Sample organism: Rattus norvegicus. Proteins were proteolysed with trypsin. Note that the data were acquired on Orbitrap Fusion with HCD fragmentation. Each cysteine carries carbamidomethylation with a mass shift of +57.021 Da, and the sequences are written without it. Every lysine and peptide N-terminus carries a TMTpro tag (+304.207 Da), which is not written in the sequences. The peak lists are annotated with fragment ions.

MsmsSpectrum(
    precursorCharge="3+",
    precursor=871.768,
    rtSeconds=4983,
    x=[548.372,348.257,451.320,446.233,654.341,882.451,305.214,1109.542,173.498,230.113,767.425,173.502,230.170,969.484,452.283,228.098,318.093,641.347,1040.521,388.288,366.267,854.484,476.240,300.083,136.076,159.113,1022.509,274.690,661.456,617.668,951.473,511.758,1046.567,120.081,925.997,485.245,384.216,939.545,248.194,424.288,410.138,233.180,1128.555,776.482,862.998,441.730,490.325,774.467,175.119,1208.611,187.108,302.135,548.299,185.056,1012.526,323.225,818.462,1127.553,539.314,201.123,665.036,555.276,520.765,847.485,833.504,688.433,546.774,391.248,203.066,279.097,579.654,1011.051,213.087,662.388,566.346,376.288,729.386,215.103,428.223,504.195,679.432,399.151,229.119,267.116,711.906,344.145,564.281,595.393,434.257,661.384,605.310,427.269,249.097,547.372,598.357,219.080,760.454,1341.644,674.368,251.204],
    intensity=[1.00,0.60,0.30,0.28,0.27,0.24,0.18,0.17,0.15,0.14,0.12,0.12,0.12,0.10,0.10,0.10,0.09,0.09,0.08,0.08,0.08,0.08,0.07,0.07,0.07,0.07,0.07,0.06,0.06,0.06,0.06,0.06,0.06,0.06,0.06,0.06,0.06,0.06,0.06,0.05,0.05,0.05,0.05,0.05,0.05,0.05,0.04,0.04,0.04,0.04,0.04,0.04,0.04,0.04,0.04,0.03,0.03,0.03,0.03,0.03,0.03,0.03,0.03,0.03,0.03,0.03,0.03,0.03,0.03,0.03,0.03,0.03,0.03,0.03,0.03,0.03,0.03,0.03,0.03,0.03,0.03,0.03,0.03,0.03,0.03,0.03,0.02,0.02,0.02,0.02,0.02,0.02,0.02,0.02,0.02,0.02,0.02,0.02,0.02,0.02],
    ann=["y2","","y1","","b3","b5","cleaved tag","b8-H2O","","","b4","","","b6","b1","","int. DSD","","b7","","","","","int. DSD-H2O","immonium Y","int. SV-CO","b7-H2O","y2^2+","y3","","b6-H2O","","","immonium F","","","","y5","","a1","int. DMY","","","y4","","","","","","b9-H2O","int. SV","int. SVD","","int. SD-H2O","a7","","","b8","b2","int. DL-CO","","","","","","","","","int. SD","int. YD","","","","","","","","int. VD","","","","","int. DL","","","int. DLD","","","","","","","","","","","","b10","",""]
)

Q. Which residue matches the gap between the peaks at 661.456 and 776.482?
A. The gap amounts to 115.026; the matching residue is aspartate (D) at residue mass 115.027.

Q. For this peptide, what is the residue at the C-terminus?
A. That is lysine (K).

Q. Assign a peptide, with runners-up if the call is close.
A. FSDLDSASVDSDMYDLPK, probability 99%

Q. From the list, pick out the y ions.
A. y1, y2, y3, y4 and y5.

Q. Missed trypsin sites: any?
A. It has none.

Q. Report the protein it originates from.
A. Emerin (Emd, Q63190), residues 62 to 79.

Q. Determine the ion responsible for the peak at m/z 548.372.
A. The peak at m/z 548.372 comes from y2, that is, the last 2 residues (PK), charge 1+.